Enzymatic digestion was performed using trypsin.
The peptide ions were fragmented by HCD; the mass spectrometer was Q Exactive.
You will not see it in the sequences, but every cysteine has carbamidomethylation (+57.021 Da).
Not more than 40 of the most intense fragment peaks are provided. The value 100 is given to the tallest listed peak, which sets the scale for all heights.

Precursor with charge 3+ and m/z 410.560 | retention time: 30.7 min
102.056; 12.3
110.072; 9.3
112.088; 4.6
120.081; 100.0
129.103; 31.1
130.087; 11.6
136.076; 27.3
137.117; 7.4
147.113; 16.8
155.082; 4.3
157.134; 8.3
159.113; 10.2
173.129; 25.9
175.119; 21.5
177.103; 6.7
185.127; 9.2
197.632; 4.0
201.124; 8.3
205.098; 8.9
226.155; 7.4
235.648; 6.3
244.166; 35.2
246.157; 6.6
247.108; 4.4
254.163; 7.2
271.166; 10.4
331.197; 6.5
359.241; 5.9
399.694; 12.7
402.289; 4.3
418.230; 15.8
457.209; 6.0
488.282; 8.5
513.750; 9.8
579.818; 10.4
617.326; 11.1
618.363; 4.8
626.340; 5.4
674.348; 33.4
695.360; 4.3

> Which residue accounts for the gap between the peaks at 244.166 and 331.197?
Observed 87.031, residue mass 87.032, matched to serine (S).

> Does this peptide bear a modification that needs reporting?
Modifications to report: none.

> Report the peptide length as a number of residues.
Number of residues: 12.

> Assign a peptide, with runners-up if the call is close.
- APRPFGSVSSPK - 99%

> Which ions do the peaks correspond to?
y1 +K (147.113), y2 +P (244.166), y3 +S (331.197), y4 +S (418.230), y11 2+ (579.818), b6 (626.340), y1-H2O (129.103), y1-NH3 (130.087), y2-H2O (226.155), b7-H2O (695.360), immonium R-NH3 (112.088), immonium F (120.081)

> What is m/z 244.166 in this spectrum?
m/z 244.166 is labelled y2, which refers to the last 2 residues (PK), charge 1+.

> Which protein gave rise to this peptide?
PDZ and LIM domain protein 5 (PDLIM5, Q96HC4, Homo sapiens), residues 128 to 139.

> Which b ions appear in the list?
b6.